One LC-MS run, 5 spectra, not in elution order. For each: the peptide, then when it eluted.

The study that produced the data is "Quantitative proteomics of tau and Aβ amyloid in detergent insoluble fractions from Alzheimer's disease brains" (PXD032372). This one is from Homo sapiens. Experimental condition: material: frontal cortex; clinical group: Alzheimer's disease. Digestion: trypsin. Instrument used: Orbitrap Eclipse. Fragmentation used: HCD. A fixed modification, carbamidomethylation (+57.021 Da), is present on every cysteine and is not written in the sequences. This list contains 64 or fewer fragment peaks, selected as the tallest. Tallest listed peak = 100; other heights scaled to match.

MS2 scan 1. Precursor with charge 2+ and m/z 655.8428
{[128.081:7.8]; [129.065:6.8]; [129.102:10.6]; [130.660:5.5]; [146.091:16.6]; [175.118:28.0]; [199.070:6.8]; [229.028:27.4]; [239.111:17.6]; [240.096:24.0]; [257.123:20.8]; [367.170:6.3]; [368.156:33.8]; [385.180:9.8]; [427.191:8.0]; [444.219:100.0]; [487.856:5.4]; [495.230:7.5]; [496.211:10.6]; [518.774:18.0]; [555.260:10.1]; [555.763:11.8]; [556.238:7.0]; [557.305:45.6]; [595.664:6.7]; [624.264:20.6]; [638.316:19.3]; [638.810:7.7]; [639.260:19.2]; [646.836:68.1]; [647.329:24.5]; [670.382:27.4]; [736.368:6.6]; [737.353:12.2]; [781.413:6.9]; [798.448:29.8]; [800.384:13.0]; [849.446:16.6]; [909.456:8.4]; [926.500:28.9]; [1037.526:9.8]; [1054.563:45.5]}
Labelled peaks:
y1	175.118
y4	444.219
y5	557.305
y6	670.382
y7	798.448
y8	926.500
y9	1054.563
b2	257.123
b3	385.180
y4-NH3	427.191
y7-NH3	781.413
y9-NH3	1037.526
y9-H2O^2+	518.774
b2-H2O	239.111
b2-NH3	240.096
b3-H2O	367.170
b3-NH3	368.156
b4-H2O	495.230
b4-NH3	496.211
b5-NH3	624.264
b6-H2O	736.368
b6-NH3	737.353
b7-H2O	849.446
precursor-H2O^2+	646.836
precursor-NH3^2+	647.329
Candidates: {"QQQQQLLPGDR": "very high, 99%"}
Recorded at 38.4 min

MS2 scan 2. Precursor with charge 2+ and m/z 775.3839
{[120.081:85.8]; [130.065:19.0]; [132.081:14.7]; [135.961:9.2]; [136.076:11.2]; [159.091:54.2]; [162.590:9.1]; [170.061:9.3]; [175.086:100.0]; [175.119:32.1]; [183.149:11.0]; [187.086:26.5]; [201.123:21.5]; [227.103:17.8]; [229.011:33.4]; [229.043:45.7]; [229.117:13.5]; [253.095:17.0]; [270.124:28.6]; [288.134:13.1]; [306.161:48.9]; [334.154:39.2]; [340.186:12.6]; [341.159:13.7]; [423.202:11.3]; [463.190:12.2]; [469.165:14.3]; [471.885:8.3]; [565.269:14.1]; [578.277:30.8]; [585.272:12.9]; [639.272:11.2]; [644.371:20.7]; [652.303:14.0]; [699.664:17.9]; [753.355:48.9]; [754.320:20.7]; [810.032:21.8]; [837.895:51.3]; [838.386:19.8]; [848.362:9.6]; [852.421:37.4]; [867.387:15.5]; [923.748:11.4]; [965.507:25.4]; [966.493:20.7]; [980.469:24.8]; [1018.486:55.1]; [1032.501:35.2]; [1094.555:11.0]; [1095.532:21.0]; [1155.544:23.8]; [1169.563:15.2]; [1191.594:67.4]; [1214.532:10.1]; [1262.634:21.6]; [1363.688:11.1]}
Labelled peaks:
y1	175.119
y4	565.269
y5	652.303
y6	753.355
y7	852.421
y8	965.507
y9	1094.555
y10	1191.594
y11	1262.634
y12	1363.688
b2	288.134
b5	585.272
b2-H2O	270.124
b3-H2O	341.159
int PEL	340.186
immonium F	120.081
immonium W	159.091
Candidates: {"WTAPELVTSFQDR": "very high, 99%"}
Recorded at 87.1 min

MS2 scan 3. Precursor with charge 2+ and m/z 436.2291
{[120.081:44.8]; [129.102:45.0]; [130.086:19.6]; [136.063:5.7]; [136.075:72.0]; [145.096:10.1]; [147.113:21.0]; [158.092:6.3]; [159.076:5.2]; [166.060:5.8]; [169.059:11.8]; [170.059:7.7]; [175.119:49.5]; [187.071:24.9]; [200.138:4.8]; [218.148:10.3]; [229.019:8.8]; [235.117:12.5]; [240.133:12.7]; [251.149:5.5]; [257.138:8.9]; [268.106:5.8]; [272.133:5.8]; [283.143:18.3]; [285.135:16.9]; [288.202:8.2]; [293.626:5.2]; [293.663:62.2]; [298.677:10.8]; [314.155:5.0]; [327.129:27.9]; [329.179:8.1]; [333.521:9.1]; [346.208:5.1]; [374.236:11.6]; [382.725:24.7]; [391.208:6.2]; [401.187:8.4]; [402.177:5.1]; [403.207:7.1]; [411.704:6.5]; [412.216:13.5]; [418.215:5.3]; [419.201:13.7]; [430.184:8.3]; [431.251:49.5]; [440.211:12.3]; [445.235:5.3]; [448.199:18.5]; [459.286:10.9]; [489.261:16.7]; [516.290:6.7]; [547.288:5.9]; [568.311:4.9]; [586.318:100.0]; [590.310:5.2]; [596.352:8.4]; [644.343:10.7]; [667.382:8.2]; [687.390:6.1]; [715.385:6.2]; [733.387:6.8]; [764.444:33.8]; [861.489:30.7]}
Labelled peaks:
y1	147.113
y3	374.236
y4	489.261
y5	586.318
y5^2+	293.663
b2	187.071
y1-H2O	129.102
y1-NH3	130.086
y5-H2O	568.311
y6-H2O	667.382
b2-H2O	169.059
a2	159.076
int PDN	327.129
int PDNI	440.211
Candidates: {"EGVPDNIK": "very high, 99%"}
Likely interfering peptide: YFHPPAHLQAK/3 at m/z 436.90, with y2 218.148, y3 346.208, b3 448.199, y5 596.352, y7 764.444, y8 861.489
Recorded at 31.0 min

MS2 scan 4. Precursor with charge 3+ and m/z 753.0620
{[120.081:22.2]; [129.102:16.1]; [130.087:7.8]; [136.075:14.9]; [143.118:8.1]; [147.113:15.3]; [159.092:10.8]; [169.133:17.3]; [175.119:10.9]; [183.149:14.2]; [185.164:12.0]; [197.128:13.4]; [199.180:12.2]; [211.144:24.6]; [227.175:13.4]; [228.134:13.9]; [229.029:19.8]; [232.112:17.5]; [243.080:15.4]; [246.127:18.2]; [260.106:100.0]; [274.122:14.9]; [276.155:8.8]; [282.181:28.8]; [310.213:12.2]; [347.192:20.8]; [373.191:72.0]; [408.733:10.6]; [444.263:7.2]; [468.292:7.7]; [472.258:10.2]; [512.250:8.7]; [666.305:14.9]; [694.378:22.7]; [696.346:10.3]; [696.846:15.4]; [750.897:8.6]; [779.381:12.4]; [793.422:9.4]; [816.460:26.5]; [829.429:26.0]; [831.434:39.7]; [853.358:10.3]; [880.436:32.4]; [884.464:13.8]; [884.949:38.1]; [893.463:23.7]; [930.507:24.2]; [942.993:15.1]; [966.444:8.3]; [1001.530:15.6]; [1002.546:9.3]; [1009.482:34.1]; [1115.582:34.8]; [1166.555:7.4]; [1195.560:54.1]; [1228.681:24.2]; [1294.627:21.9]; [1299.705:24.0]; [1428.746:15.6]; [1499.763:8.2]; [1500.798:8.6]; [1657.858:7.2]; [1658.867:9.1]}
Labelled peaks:
y1	147.113
y2	276.155
y3	347.192
y6	694.378
y7	831.434
y8	930.507
y9	1001.530
y10	1115.582
y11	1228.681
y12	1299.705
y13	1428.746
y16	1657.858
y17^2+	893.463
y18^2+	942.993
b2	260.106
b3	373.191
b4	472.258
b8	829.429
y1-H2O	129.102
y1-NH3	130.087
y17-H2O^2+	884.464
y17-NH3^2+	884.949
a2	232.112
a4	444.263
int VQ	228.134
int CL-CO	246.127
int CL	274.122
immonium F	120.081
y16 isotope	1658.867
Candidates: {"VCLVQGTAEALNAVHSFIAEK": "very high, 99%"}
Recorded at 101.1 min

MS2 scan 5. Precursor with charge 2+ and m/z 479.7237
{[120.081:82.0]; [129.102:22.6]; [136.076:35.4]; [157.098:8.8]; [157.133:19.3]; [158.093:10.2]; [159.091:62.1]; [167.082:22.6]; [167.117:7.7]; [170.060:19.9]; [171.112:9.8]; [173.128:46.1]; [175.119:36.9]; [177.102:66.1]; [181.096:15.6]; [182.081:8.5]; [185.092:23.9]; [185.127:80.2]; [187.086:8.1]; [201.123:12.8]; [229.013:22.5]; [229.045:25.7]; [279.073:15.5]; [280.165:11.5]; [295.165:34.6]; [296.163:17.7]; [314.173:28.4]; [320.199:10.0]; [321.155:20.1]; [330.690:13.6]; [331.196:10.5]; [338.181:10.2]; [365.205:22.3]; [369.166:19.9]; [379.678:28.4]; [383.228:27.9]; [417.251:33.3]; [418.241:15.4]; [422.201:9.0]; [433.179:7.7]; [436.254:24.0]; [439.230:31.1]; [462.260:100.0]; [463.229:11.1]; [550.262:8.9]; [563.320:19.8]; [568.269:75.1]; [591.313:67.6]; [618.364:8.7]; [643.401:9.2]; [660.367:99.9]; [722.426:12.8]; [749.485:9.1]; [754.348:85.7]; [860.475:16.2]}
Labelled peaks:
y1	175.119
y2	338.181
y3	439.230
y4	568.269
y5	754.348
y1-NH3	158.093
y2-NH3	321.155
y3-NH3	422.201
y4-H2O	550.262
y5-NH3^2+	369.166
b2-H2O	187.086
a2	177.102
immonium F	120.081
immonium Y	136.076
immonium W	159.091
Candidates: {"GFWETYR": "very high, 98%"}
Recorded at 60.4 min